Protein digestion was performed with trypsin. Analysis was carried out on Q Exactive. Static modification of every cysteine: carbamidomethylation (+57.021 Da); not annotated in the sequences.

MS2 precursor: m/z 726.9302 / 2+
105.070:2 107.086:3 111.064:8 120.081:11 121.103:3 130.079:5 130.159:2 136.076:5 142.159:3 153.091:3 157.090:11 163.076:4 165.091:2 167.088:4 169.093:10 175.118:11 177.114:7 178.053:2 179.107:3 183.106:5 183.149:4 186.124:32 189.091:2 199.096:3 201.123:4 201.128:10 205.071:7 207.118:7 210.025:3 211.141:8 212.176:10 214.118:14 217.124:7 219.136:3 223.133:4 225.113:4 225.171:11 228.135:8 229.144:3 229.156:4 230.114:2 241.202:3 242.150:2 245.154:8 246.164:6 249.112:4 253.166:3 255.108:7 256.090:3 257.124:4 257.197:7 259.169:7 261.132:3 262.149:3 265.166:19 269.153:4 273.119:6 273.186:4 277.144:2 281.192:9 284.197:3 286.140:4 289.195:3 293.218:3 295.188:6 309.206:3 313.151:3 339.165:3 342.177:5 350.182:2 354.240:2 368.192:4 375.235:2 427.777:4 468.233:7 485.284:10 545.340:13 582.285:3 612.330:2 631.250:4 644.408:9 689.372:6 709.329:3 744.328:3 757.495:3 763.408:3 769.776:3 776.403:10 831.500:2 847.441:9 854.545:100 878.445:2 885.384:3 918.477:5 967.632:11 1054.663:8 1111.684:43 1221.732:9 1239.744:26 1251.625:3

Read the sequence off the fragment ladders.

In neutral form, the 2+ precursor at m/z 726.9302 has a mass of 1451.846 Da.

The y ions, taken from the C-terminus, build up from water plus a proton (19.018):
y1 175.118: +156.100 = R
y2 262.149: +87.031 = S
y3 375.235: +113.086 = L/I
y5 545.340: +170.105 = possibly A + V, or G + L/I (order not shown)
y6 644.408: +99.068 = V
y7 757.495: +113.087 = L/I
y8 854.545: +97.050 = P
y9 967.632: +113.087 = L/I
y10 1054.663: +87.031 = S
y11 1111.684: +57.021 = G
y12 1239.744: +128.060 = Q
Between the last y ion and the whole peptide (MH+): 213.11 = possibly G + R, or N + V (order not shown)

b ladder as read from the N-terminus, with a proton (1.007) as the base:
b2 214.118: +213.111 = possibly G + R, or N + V (order not shown)
b3 342.177: +128.059 = Q

That gives (213.111 Da)QGSLPLV(170.105 Da)LSR; these steps do not settle the rest. L stands for leucine or isoleucine, which have the same mass.

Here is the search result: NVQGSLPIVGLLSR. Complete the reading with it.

213.111 = NV (calculated 213.111)
170.105 = GL (calculated 170.106)
The peptide's calculated mass is 1451.846 Da.

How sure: confident, 99%
Marked peaks:
175.12 → y1
186.12 → a2
201.12 → SL internal
214.12 → b2
228.14 → VQ internal
255.11 → QGS-H2O internal
262.15 → y2
273.12 → QGS internal
284.20 → GLL internal
342.18 → b3
375.24 → y3
427.78 → y8++
545.34 → y5
582.29 → b6-NH3
644.41 → y6
757.50 → y7
854.55 → y8
967.63 → y9
1054.66 → y10
1111.68 → y11
1221.73 → y12-H2O
1239.74 → y12